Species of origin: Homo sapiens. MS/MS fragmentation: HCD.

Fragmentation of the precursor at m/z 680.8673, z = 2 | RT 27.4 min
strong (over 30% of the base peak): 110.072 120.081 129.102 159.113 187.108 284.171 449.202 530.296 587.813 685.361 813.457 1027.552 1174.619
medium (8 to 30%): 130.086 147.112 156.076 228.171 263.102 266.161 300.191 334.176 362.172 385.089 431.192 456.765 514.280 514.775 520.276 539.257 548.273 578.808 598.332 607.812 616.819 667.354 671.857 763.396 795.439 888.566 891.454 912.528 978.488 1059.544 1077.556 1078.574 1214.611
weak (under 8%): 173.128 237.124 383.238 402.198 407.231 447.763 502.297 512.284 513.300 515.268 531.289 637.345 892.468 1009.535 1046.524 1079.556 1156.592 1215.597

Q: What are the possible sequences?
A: SVFDVKSGSAVHK (0.99)

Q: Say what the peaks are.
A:
- a2, 159.11
- y7, 685.36
- b2, 187.11
- immonium H, 110.07
- y8, 813.46
- y11(2+), 587.81
- b4, 449.20
- y1-H2O, 129.10
- y2, 284.17
- y11, 1174.62
- y10, 1027.55
- immonium F, 120.08
- y9, 912.53
- y2-H2O, 266.16
- prec-H2O(2+), 671.86
- b11, 1077.56
- y6, 598.33
- y7-H2O, 667.35
- y1, 147.11
- y9(2+), 456.77
- internal FD, 263.10
- b3, 334.18
- internal VFD, 362.17
- b5, 548.27
- b7, 763.40
- y8-H2O, 795.44
- y10(2+), 514.28
- y1-NH3, 130.09
- b12(2+), 607.81
- b11-H2O, 1059.54
- b4-H2O, 431.19
- b12, 1214.61
- a5, 520.28
- y11-H2O(2+), 578.81
- internal VK, 228.17
- b10, 978.49
- y3, 383.24
- y9-H2O(2+), 447.76
- y10-H2O, 1009.54
- y8(2+), 407.23
- y12(2+), 637.35
- b8-NH3(2+), 402.20

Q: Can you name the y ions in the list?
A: y1, y2, y3, y6, y7, y8, y9, y10, y11 and y12.

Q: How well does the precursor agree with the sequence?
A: Referenced to the computed m/z of 680.8646, the error is +4.0 ppm.